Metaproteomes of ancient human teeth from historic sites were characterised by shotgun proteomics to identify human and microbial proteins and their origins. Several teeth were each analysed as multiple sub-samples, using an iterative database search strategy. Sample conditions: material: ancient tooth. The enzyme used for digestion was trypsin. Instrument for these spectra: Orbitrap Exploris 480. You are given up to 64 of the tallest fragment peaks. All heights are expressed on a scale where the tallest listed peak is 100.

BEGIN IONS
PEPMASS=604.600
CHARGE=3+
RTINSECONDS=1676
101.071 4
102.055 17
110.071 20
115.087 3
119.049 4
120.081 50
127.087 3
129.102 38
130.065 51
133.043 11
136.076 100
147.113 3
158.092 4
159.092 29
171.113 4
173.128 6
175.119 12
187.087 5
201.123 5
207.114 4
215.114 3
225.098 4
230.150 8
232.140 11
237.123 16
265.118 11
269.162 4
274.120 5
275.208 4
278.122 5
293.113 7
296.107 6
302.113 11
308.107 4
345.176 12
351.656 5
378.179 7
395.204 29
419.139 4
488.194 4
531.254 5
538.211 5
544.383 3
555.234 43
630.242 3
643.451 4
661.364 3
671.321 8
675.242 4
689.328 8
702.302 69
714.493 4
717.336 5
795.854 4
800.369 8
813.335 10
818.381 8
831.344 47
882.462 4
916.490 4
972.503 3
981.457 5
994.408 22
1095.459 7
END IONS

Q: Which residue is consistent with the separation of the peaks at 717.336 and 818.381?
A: A difference of 101.045 is observed; it matches threonine (T), residue mass 101.048.

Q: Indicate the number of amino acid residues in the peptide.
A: 13 residues in total.

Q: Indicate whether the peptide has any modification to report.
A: Yes, it carries carbamidomethylation on C10.

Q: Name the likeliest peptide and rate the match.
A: TKDWWTYEFC(+57.02)YGR
Estimated confidence: 99%

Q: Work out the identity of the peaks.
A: 102.055 Imm-E | 120.081 Imm-F | 133.043 Imm-C(cam) | 136.076 Imm-Y | 158.092 y1-NH3 | 159.092 Imm-W | 175.119 y1 | 215.114 y2-NH3 | 230.150 b2 | 232.140 y2 | 237.123 TY-CO internal | 265.118 TY internal | 274.120 DW-CO internal | 278.122 y4 2+ | 293.113 YE internal | 302.113 DW internal | 308.107 FC(+57.02) internal | 345.176 b3 | 351.656 y5 2+ | 378.179 y3-NH3 | 395.204 y3 | 488.194 DWW internal | 531.254 b4 | 538.211 y4-NH3 | 555.234 y4 | 702.302 y5 | 717.336 b5 | 800.369 b6-H2O | 813.335 y6-H2O | 818.381 b6 | 831.344 y6 | 994.408 y7 | 1095.459 y8

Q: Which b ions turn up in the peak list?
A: b2, b3, b4, b5 and b6.